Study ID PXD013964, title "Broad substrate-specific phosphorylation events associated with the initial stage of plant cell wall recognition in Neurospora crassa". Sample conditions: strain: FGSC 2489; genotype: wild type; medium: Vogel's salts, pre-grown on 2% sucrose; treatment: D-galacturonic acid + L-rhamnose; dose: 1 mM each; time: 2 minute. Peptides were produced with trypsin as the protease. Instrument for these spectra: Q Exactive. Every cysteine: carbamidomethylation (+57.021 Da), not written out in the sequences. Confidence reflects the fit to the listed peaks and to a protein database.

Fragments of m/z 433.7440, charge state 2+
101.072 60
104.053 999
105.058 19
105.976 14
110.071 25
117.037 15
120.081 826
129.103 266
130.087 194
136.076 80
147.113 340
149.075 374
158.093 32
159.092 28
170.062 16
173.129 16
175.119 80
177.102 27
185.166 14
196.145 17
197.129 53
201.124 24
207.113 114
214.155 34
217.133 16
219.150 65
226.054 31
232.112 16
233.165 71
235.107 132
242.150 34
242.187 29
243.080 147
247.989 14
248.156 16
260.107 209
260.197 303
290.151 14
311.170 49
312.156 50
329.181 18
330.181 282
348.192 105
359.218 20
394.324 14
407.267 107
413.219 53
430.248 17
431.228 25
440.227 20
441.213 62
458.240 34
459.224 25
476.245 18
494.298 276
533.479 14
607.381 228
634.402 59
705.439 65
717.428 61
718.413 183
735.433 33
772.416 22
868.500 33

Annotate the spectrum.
[(147.113, "y1 +K"), (260.197, "y2 +L"), (407.267, "y3 +F"), (494.298, "y4 +S"), (607.381, "y5 +I"), (260.107, "b2 +MQ"), (129.103, "y1-H2O"), (130.087, "y1-NH3"), (242.187, "y2-H2O"), (717.428, "y6-H2O"), (718.413, "y6-NH3"), (359.218, "y6-H2O²⁺"), (243.080, "b2-NH3"), (232.112, "a2"), (173.129, "int. IS-CO"), (201.124, "int. IS"), (207.113, "int. SF-CO"), (214.155, "int. QI-CO"), (235.107, "int. SF"), (242.150, "int. QI"), (311.170, "int. QIS-H2O"), (329.181, "int. QIS"), (330.181, "int. ISF-H2O"), (348.192, "int. ISF"), (101.072, "imm Q"), (104.053, "imm M"), (120.081, "imm F"), (105.058, "imm M 13C")]

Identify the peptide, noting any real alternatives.
MQISFLK
Confidence: secure

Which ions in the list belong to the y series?
y1, y2, y3, y4 and y5.

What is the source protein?
L-ornithine N(5)-monooxygenase (NCU07117, V5IKK3), residues 113 to 119.

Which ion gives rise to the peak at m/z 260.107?
m/z 260.107 = b2; the first 2 residues (MQ), charge 1+.

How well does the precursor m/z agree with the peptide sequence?
m/z calculated: 433.7439. Resulting error: +0.3 ppm.